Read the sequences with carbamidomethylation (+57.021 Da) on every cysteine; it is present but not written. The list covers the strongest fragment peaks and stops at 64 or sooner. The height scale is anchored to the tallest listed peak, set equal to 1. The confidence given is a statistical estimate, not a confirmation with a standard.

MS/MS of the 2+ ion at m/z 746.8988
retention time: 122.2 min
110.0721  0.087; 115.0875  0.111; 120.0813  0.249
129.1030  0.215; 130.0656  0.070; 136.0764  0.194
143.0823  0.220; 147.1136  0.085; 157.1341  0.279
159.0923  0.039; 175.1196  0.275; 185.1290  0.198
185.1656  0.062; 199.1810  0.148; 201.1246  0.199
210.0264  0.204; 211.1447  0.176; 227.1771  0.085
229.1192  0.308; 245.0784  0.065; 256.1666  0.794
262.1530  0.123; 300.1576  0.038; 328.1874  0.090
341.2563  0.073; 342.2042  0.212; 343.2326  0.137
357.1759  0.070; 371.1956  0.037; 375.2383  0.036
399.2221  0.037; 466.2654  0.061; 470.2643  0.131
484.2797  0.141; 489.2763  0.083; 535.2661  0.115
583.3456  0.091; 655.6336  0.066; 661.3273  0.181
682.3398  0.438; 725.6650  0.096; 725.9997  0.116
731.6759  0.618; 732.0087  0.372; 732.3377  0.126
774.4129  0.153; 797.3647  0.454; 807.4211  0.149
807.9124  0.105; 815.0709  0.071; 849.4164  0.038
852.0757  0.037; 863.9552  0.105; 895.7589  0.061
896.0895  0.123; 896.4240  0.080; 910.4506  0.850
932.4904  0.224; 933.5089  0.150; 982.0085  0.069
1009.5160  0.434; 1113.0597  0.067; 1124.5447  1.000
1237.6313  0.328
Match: AALLDVIDFCISR
ID confidence: firm
Competing matches: nothing close
Modifications: only the fixed ones
Precursor error: +5.0 ppm
Matched intensity: 60%
Backbone bonds with an ion: 11 of 12
Precursor neutral mass: 1491.783 Da
Stretches of unproven order: none
Fragment annotation: [(175.1196, "y1"), (262.1530, "y2"), (375.2383, "y3"), (535.2661, "y4"), (682.3398, "y5"), (797.3647, "y6"), (910.4506, "y7"), (1009.5160, "y8"), (1124.5447, "y9"), (1237.6313, "y10"), (143.0823, "b2"), (256.1666, "b3"), (484.2797, "b5"), (583.3456, "b6"), (466.2654, "b5-H2O"), (115.0875, "a2"), (157.1341, "internal-AL-CO"), (185.1290, "internal-AL"), (199.1810, "internal-LL-CO"), (201.1246, "internal-IS"), (227.1771, "internal-LL"), (229.1192, "internal-LD"), (328.1874, "internal-LDV"), (342.2042, "internal-LLD"), (120.0813, "Imm-F")]

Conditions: Proteins were proteolysed with trypsin. Tandem mass spectra were obtained on Q Exactive.